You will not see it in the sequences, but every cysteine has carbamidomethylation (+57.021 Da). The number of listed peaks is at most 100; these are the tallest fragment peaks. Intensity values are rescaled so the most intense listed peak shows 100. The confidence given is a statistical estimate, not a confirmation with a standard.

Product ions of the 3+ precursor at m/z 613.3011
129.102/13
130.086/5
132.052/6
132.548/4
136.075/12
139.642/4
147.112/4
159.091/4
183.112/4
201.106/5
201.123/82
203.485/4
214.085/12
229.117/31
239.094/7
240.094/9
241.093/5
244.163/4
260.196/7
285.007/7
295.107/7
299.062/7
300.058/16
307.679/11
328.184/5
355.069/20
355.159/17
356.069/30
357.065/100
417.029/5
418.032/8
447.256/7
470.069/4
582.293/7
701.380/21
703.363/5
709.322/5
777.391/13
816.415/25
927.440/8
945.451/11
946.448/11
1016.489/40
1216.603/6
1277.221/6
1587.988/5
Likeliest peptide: DIVFM[Oxidation]SLAEDSPEQLK
Conf.: almost certain
Other contenders: none in contention
Matched intensity: 48%
Bond coverage: 11 of 15
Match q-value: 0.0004
Protein match: Thiol-disulfide isomerase or thioredoxin (SAMN05444388_10221, A0A1M5IB72)
Protein positions: 180-195
Organism: Flavobacterium johnsoniae
Order not fixed by the main ion series: D1-I2, F4-M5, P12-Q14
Fragment matches:
y1 +K 147.112
y2 +L 260.196
y5 2+ +PEQ 307.679
y6 +S 701.380
y7 +D 816.415
y8 +E 945.451
y9 +A 1016.489
y11 +SL 1216.603
b2 +DI 229.117
b3 +V 328.184
b6 +FM[Oxidation]S 709.322
y1-H2O 129.102
y1-NH3 130.086
y8-H2O 927.440
a2 201.123
internal-PEQ 355.159
y8 isotope 946.448

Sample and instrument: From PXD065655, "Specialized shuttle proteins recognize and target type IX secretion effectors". Sample from Flavobacterium johnsoniae. Experimental condition: strain: CJ1827 (streptomycin-resistant derivative of ATCC 17061); material: cell lysate; medium: Casitone Yeast Extract (CYE); extract: anti-GFP co-immunoprecipitation after DSSO cross-linking. Digest: trypsin. These spectra were measured on Q Exactive Plus. The software merged each recognised isotope cluster into one peak at charge 1.